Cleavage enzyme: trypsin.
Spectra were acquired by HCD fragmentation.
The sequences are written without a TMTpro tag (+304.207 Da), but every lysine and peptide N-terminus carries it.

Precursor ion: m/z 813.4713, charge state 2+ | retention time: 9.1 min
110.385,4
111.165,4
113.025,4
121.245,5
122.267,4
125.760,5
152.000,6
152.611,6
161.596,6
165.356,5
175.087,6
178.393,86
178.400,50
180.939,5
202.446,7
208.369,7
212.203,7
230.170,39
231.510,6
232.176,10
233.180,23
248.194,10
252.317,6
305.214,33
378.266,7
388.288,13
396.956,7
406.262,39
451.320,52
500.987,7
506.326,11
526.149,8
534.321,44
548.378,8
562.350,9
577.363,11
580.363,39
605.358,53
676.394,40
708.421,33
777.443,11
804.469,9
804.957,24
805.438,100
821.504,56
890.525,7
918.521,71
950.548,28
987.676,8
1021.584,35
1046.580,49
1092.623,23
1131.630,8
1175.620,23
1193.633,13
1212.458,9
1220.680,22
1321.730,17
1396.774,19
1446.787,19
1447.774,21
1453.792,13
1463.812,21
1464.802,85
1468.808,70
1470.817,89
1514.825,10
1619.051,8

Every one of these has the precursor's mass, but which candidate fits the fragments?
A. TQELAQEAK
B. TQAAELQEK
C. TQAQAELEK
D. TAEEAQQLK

Option B, TQAAELQEK. Compare the matched b and y ions: 6 for A, 16 for B, 11 for C and 4 for D.

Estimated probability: 0.99
Peak labels: 305.214: tag ion, 378.266: a1, 406.262: b1, 451.320: y1, 506.326: a2, 534.321: b2, 562.350: y2-H2O, 577.363: a3, 580.363: y2, 605.358: b3, 676.394: b4, 708.421: y3, 777.443: a5, 804.469: p-H2O^2+, 804.957: p-NH3^2+, 805.438: b5, 821.504: y4, 890.525: a6, 918.521: b6, 950.548: y5, 1021.584: y6, 1046.580: b7, 1092.623: y7, 1175.620: b8, 1220.680: y8